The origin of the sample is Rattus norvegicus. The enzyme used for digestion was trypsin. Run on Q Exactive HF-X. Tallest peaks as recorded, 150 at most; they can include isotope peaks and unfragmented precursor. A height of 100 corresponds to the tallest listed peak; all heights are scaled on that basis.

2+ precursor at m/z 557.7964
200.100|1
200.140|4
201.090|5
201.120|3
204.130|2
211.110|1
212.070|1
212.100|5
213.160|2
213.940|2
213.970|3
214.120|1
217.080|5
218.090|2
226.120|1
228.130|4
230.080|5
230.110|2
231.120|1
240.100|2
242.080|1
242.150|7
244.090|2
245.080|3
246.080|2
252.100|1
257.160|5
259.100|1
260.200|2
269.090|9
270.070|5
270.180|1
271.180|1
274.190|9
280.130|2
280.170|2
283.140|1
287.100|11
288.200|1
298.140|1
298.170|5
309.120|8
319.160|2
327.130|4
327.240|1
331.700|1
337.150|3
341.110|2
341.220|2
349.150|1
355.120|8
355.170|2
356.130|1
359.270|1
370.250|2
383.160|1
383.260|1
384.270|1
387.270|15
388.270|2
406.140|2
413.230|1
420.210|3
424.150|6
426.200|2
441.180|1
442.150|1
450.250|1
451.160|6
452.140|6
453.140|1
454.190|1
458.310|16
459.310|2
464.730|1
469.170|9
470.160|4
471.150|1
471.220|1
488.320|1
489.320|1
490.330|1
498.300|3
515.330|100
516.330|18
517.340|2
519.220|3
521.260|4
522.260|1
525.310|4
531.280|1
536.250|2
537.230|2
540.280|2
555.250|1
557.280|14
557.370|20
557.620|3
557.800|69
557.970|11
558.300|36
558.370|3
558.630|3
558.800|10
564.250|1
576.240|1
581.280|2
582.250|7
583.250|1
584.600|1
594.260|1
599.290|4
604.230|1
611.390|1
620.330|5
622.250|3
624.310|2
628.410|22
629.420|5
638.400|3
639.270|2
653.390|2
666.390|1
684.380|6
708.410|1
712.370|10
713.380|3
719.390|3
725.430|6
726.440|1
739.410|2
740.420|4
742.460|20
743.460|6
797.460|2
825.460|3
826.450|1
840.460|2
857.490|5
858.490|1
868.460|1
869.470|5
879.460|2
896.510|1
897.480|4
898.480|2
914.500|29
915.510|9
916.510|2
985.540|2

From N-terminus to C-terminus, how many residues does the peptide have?
It contains 11 residues.

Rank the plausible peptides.
EAGDNLGALVR
Match confidence: 0.99

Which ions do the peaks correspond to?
[(201.090, "b(2)"), (213.160, "internal LV"), (230.110, "a(3)"), (240.100, "b(3)-18"), (242.150, "internal LGA"), (257.160, "y(2)-17"), (274.190, "y(2)"), (287.100, "internal GDN"), (341.220, "internal GALV"), (355.120, "b(4)-18"), (370.250, "y(3)-17"), (387.270, "y(3)"), (388.270, "y(3) 13C"), (458.310, "y(4)"), (459.310, "y(4) 13C"), (469.170, "b(5)-18"), (470.160, "b(5)-17"), (498.300, "y(5)-17"), (515.330, "y(5)"), (516.330, "y(5) 13C"), (557.800, "parent(2+)"), (558.300, "parent(2+) 13C"), (558.800, "parent(2+) 13C2"), (582.250, "b(6)-18"), (583.250, "b(6)-18 13C"), (611.390, "y(6)-17"), (628.410, "y(6)"), (639.270, "b(7)-18"), (725.430, "y(7)-17"), (726.440, "y(7)-17 13C"), (742.460, "y(7)"), (743.460, "y(7) 13C"), (840.460, "y(8)-17"), (857.490, "y(8)"), (858.490, "y(8) 13C"), (896.510, "y(9)-18"), (897.480, "y(9)-17"), (898.480, "y(9)-17 13C"), (914.500, "y(9)"), (915.510, "y(9) 13C"), (916.510, "y(9) 13C2"), (985.540, "y(10)")]

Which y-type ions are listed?
y2, y3, y4, y5, y6, y7, y8, y9 and y10.

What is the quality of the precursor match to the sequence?
The theoretical m/z is 557.7962, which gives an error of +0.4 ppm.